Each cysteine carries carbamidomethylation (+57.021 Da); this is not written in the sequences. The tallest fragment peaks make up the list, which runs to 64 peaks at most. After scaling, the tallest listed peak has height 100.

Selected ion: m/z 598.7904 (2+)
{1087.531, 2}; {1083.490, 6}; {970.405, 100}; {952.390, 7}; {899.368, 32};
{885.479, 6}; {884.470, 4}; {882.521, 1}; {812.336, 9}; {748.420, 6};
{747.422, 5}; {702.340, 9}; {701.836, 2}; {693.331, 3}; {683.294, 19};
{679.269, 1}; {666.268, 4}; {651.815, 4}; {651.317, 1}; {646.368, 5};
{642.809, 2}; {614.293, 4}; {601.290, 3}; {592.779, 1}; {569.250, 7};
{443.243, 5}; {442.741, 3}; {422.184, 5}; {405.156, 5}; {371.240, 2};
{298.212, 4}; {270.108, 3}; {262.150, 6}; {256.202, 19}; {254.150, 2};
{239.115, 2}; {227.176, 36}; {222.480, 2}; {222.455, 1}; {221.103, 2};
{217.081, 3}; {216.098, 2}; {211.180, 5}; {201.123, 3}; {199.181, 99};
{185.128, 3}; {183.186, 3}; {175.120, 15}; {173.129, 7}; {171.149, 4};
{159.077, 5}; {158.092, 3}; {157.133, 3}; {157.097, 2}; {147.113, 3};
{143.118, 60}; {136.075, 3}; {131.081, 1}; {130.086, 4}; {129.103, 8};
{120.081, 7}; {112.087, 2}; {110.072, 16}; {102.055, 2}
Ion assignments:
175.120  y1
262.150  y2
422.184  y3
569.250  y4
683.294  y5
812.336  y6
899.368  y7
970.405  y8
1083.490  y9
227.176  b2
298.212  b3
158.092  y1-NH3
405.156  y3-NH3
666.268  y5-NH3
952.390  y8-H2O
199.181  a2
131.081  internal AS-CO
157.133  internal IA-CO
159.077  internal AS
185.128  internal IA
217.081  internal SE
102.055  imm E
112.087  imm R-NH3
120.081  imm F
Peptide: LIASENFCSR - firm, 99%
Modifications: only the fixed ones; Formula: C50H81N15O17S; Monoisotopic mass: 1195.5656 Da; Explained intensity: 63%; Species: Homo sapiens; Order not fixed by the main ion series: none

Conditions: The material is from Homo sapiens. Recorded for this sample: material: liver tissue; method: LC-MS/MS, Q Exactive HF. Fragmentation mode: HCD.